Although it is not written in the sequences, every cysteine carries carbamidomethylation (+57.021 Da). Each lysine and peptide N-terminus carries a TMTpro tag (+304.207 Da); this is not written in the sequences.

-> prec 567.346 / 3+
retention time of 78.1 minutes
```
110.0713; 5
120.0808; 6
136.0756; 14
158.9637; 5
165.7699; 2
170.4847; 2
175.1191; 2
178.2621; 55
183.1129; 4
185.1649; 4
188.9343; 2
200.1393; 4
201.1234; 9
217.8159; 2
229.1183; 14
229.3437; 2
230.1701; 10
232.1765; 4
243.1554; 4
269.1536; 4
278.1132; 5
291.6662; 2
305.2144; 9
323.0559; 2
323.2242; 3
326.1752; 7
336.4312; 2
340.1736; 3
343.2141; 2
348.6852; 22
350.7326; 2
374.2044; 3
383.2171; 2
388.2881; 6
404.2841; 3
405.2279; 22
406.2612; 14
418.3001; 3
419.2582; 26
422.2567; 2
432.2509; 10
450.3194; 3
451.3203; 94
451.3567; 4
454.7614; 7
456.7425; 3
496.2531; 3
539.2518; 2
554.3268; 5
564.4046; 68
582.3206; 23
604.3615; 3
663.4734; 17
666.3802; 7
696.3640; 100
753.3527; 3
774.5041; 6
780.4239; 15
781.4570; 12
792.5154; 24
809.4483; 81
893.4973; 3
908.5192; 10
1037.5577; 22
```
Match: NYNLVEVLK, probability 99%
Modified residues: only the fixed ones
Molecular formula: C66[13C]14H132N14[15N]4O21
Intensity explained: 66%
Backbone bonds with an ion: 8 of 8
From protein: Heparin cofactor 2 (Serpind1, P49182)
Location: 381-389
Taxon: Mus musculus
Residues the ladder does not order: none
Labelled peaks: 136.08 Imm-Y, 201.12 internal-VE-CO, 229.12 internal-VE, 278.11 internal-YN, 305.21 cleaved tag, 419.26 b_1, 451.32 y_1, 554.33 a_2, 564.40 y_2, 582.32 b_2, 663.47 y_3, 696.36 b_3, 774.50 y_4-H2O, 781.46 a_4, 792.52 y_4, 809.45 b_4, 908.52 b_5, 1037.56 b_6

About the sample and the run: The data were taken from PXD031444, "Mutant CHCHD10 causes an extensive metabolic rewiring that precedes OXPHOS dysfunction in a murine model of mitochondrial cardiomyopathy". Sample origin: Mus musculus. Recorded for this sample: material: heart. Proteolysis was carried out with trypsin. Fragment spectra were generated by HCD and measured on Orbitrap Fusion Lumos.